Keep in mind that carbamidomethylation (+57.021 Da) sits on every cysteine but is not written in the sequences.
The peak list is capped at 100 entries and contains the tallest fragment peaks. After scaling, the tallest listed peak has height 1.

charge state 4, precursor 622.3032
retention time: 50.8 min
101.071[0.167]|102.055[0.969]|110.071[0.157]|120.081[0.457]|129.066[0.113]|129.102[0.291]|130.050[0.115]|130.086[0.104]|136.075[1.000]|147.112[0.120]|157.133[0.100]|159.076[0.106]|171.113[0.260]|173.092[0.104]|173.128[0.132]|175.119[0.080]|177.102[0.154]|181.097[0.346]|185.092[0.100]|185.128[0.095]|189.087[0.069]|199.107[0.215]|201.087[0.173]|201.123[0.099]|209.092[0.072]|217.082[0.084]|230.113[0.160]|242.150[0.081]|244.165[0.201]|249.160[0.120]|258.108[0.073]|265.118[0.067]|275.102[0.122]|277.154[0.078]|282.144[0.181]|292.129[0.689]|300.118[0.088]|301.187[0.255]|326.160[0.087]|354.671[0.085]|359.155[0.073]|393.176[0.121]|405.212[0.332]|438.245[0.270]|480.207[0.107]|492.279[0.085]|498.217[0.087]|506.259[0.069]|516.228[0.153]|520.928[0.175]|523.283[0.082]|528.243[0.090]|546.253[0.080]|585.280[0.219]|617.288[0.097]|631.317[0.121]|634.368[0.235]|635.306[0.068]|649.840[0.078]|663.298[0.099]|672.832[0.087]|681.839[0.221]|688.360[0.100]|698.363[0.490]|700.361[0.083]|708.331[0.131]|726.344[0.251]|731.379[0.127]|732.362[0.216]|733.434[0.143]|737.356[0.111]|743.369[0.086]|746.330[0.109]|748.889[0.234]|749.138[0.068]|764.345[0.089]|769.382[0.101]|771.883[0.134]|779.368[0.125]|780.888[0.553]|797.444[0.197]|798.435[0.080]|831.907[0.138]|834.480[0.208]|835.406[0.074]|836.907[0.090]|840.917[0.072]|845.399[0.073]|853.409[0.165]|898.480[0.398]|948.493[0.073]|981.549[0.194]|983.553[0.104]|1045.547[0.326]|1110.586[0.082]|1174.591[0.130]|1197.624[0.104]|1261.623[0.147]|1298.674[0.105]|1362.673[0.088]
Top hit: YQLYTGAEPTTSEFTVLM(+15.99)HGPK
Certainty: 99%
Modified residues: oxidation on M18 | Calculated mass: 2485.1835 Da | Backbone bonds with an ion: 16 of 21 | Protein: Sarcalumenin (SRL, Q86TD4) | Precursor neutral mass: 2485.184 Da | Residues whose order the peaks leave open: Y1-Q2, Y4-G6, A7-E8, T15-V16
Assignments: y1 (147.112) | y2 (244.165) | y3 (301.187) | y4 (438.245) | y5 (585.280) | y6 (698.363) | y8 (898.480) | y9 (1045.547) | y9++ (523.283) | y10 (1174.591) | y11 (1261.623) | y11++ (631.317) | y12 (1362.673) | y12++ (681.839) | y13++ (732.362) | y14++ (780.888) | y14+++ (520.928) | b2 (292.129) | b3 (405.212) | b6 (726.344) | y1-H2O (129.102) | y1-NH3 (130.086) | y6-CH4SO (634.368) | y7-CH4SO (733.434) | y8-CH4SO (834.480) | y9-CH4SO (981.549) | y10-CH4SO (1110.586) | y11-CH4SO (1197.624) | y12-CH4SO (1298.674) | y12-CH4SO++ (649.840) | y12-H2O++ (672.832) | y13-CH4SO++ (700.361) | y14-CH4SO++ (748.889) | y14-H2O++ (771.883) | b2-NH3 (275.102) | b6-H2O (708.331) | b7-H2O (779.368) | internal GA (129.066) | internal TG (159.076) | internal PT-CO (171.113) | internal AE-CO (173.092) | internal TV-CO (173.128) | internal PT-H2O (181.097) | internal TS (189.087) | internal PT (199.107) | internal AE (201.087) | internal TV (201.123) | internal SE (217.082) | internal TGA (230.113) | internal QL (242.150) | internal LY-CO (249.160) | internal GAE (258.108) | internal YT (265.118) | internal LY (277.154) | internal TGAE (359.155) | internal YTGA (393.176) | internal QLYT (506.259) | internal PTTSE (516.228) | internal PTTSEF (663.298) | immonium Q (101.071) | immonium E (102.055) | immonium H (110.071) | immonium F (120.081) | immonium Y (136.075)

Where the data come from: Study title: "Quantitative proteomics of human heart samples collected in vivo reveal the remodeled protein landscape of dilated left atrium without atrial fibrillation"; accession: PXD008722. The sample was sourced from Homo sapiens. Sample details: material: right atrium biopsy; clinical group: mitral valve regurgitation; fraction: 3. Protein digestion was performed with trypsin. Instrument: Q Exactive, HCD.